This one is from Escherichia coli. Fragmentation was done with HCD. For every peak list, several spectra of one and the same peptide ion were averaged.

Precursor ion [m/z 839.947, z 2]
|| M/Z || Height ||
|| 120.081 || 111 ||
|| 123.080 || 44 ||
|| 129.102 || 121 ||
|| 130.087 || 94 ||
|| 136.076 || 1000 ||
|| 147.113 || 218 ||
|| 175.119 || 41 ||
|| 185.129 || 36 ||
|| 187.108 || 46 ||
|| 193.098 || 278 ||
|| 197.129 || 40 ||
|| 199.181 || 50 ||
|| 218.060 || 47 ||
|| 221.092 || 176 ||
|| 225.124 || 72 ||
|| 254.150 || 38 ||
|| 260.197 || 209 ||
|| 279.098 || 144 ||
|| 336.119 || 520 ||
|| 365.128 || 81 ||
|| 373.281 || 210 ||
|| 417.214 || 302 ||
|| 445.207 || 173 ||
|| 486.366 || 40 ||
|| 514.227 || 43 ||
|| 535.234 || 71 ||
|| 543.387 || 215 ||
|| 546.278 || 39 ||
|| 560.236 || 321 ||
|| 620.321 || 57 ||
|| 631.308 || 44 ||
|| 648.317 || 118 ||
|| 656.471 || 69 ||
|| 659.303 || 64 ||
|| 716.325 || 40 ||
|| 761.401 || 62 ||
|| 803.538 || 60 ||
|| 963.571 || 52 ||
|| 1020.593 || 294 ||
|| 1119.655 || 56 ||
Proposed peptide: Q[Gln->pyro-Glu]LGYDVGC[Carbamidomethyl]FIGIILK, probability 0.99
Theoretical neutral mass: 1677.8800 Da
Share of listed intensity explained: 89%
Protein: Regulatory protein AsnC (asnC, P0ACI6)
Species: Escherichia coli
Fragment ions: 120.081 Imm-F; 129.102 y1-H2O+; 130.087 y1-NH3+; 136.076 Imm-Y; 147.113 y1+; 193.098 int GY-CO; 197.129 a2+; 218.060 int GC[Carbamidomethyl]; 221.092 int GY; 225.124 b2+; 254.150 a3+; 260.197 y2+; 279.098 int YD; 336.119 int GYD; 365.128 int GC[Carbamidomethyl]F; 373.281 y3+; 417.214 a4+; 445.207 b4+; 486.366 y4+; 543.387 y5+; 560.236 b5+; 631.308 a6+; 656.471 y6+; 659.303 b6+; 716.325 b7+; 803.538 y7+; 963.571 y8+; 1020.593 y9+; 1119.655 y10+